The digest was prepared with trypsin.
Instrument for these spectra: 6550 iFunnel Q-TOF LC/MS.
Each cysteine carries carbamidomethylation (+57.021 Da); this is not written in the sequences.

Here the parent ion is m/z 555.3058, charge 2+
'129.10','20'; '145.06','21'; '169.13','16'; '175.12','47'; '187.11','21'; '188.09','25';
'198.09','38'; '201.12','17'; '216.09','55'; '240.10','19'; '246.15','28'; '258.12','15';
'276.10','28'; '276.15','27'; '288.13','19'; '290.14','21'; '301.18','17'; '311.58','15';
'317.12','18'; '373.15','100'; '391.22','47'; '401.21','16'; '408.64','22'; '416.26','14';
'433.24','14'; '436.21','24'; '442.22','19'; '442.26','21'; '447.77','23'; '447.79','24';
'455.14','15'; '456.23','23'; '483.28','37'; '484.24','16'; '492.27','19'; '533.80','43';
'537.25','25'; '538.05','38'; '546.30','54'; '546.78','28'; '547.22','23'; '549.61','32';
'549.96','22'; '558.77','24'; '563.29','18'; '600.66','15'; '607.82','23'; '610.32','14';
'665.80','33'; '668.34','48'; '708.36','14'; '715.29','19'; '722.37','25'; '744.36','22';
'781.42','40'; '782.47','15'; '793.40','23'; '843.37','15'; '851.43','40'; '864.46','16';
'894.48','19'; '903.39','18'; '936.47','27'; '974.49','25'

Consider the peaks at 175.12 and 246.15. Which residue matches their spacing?
With a residue mass of 71.04, alanine (A) matches the gap of 71.03.

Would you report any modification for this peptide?
Yep: carbamylation on the N-terminus.

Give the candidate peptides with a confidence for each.
[Carbamyl]-TALIHDGLAR
Confidence: high, 85%

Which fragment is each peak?
b1 (145.06) | y1 (175.12) | b2-H2O (198.09) | b2 (216.09) | y2 (246.15) | a3 (301.18) | y7(2+) (391.22) | y4 (416.26) | b4 (442.26) | y8(2+) (447.77) | y9(2+) (483.28) | p-H2O(2+) (546.30) | p-NH3(2+) (546.78) | y6 (668.34) | y7 (781.42) | b8 (864.46)

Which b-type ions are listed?
b1, b2, b4 and b8.

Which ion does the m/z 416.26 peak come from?
Ion: y4. m/z: 416.26. Corresponds to the last 4 residues (GLAR), charge 1+.

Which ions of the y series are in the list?
y1, y2, y4, y6, y7, y8 and y9.

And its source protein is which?
Small ribosomal subunit protein eS12 (RPS12, P25398), residues 24 to 33.